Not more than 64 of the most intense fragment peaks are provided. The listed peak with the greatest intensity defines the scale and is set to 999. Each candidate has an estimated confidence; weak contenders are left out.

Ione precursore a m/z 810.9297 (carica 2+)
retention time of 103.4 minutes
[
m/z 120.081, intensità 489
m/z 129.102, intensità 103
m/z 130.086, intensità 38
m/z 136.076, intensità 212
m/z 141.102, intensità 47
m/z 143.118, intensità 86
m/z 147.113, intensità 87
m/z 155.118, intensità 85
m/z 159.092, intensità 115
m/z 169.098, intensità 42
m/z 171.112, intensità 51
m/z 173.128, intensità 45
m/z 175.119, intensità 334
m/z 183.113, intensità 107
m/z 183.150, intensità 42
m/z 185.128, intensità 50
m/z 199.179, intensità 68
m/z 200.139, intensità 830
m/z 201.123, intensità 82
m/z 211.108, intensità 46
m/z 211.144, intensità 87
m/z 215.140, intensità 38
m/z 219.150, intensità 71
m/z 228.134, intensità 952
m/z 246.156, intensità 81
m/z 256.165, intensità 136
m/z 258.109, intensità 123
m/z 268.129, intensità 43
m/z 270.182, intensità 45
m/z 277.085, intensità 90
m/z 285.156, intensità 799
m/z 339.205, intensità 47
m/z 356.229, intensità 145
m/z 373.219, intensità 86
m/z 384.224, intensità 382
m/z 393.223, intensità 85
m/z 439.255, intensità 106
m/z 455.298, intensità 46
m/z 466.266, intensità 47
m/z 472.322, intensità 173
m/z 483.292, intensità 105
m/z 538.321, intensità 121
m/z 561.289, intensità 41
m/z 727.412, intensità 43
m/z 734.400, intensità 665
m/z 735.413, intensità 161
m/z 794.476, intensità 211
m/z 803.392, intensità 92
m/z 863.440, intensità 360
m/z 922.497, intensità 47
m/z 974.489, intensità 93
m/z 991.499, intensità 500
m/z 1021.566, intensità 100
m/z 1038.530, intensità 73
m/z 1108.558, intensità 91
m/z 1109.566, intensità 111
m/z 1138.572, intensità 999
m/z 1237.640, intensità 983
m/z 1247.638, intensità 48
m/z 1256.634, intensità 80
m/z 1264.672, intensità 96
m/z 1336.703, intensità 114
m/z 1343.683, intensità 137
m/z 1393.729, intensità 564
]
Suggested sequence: NIGVVFQEPMLFAR
Chance of being right: 99%
Lower-ranked matches: none in contention
Formula: C75H117N19O19S
Calculated mass: 1619.8494 Da
Error: -2.8 ppm
Intensity explained: 73%
Residues the ladder does not order: N1-I2, P9-L11
Peak assignments: 175.119 y1 | 246.156 y2 | 393.223 y3 | 734.400 y6 | 863.440 y7 | 991.499 y8 | 1138.572 y9 | 1237.640 y10 | 1336.703 y11 | 1393.729 y12 | 228.134 b2 | 285.156 b3 | 384.224 b4 | 483.292 b5 | 211.108 b2-NH3 | 268.129 b3-NH3 | 466.266 b5-NH3 | 200.139 a2 | 356.229 a4 | 455.298 a5 | 143.118 internal-IG-CO | 171.112 internal-IG | 256.165 internal-GVV | 258.109 internal-QE | 270.182 internal-IGV | 120.081 F immonium

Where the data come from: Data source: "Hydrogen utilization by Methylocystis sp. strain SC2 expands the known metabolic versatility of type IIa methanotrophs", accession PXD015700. The analysed material came from Methylocystis hydrogenophila. The study tests whether the type IIa methanotroph Methylocystis sp. strain SC2 can use hydrogen together with methane to raise biomass and protein yield. Cultures were grown at different CH4/O2 ratios with or without added H2, and their proteomes were compared by label-free proteomics. Conditions of this sample: strain: SC2; material: cells. Digestion: trypsin. Measurements were performed with Q Exactive as the instrument.